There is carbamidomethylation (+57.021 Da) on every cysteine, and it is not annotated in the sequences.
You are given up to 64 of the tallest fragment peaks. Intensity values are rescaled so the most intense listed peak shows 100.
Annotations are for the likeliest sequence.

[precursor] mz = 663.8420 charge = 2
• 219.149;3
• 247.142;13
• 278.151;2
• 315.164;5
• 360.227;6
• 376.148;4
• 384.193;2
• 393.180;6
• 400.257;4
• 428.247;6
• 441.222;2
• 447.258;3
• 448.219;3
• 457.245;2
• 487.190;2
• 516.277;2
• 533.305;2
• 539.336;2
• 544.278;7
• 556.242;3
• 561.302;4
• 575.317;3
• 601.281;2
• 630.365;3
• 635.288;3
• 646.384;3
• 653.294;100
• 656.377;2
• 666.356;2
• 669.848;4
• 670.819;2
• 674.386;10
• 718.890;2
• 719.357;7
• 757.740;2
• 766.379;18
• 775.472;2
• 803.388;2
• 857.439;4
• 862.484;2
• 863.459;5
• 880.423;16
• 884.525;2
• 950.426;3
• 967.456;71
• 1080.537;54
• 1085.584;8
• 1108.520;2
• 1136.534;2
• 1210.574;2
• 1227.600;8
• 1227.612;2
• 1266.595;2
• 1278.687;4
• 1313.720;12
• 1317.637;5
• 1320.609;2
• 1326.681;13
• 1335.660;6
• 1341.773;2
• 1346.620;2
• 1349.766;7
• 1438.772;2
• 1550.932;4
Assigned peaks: 219.149 a2; 247.142 b2; 278.151 y2; 315.164 internal ISN; 360.227 b3; 376.148 internal PYD; 393.180 y3; 428.247 internal ISNI; 447.258 b4; 533.305 a5; 544.278 b5-NH3; 556.242 y4; 561.302 b5; 635.288 y5-H2O; 653.294 y5; 656.377 b6-H2O; 674.386 b6; 766.379 y6; 880.423 y7; 950.426 y8-NH3; 967.456 y8; 1080.537 y9; 1210.574 y10-NH3; 1227.612 y10; 1326.681 precursor
Candidate peptides:
1. VFISNIPYDMK (prob. 99%)
Modifications: none
Formula: C62H95N13O17S
Theoretical neutral mass: 1325.6690 Da
Intensity explained: 73%
Cleavages seen: 9 of 10
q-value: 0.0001
Species: Mus musculus
Neutral mass: 1325.669 Da
Residues the ladder does not order: M10-K11

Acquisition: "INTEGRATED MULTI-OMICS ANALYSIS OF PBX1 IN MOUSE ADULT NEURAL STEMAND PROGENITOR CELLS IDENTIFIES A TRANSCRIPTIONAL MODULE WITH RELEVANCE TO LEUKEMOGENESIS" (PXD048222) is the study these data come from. Organism of origin: Mus musculus. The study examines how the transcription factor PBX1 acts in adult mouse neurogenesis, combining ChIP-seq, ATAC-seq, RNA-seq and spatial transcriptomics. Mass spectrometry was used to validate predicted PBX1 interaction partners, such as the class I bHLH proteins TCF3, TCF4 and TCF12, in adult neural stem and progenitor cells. Peptides were generated by digestion with trypsin. Data acquired on timsTOF Pro 2. Fragment m/z values are singly charged equivalents where a charge could be assigned, and as recorded otherwise.